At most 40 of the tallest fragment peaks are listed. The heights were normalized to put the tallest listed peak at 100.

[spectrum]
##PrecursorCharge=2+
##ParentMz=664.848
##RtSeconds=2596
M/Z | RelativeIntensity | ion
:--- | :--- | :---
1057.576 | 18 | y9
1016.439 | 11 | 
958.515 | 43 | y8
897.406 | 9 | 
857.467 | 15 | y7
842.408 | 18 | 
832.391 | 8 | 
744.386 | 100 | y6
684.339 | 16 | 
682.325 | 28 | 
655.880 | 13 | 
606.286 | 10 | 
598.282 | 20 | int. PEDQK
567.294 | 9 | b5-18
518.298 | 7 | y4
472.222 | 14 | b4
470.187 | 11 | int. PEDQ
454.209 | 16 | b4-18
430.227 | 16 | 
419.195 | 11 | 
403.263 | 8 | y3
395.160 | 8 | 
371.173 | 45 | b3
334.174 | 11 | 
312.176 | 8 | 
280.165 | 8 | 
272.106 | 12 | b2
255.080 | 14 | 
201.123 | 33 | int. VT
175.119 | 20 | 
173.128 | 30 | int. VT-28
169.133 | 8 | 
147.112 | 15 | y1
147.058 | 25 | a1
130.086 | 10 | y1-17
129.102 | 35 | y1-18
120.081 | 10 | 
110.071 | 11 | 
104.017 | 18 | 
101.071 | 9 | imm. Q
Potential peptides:
1. C[+71.0371]PVTIPEDQKK (70%)
Precursor neutral mass: 1327.681 Da

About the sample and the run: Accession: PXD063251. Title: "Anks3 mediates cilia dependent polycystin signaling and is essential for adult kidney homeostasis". Species of origin: Mus musculus. Sample details: strain: Pkd1 flox/flox; Pax8rtTA; TetOCre; material: primary kidney cell culture; extract: anti-Anks3 immunoprecipitate, 75 kDa gel band. Proteins were proteolysed with trypsin. Recorded on Q Exactive Plus.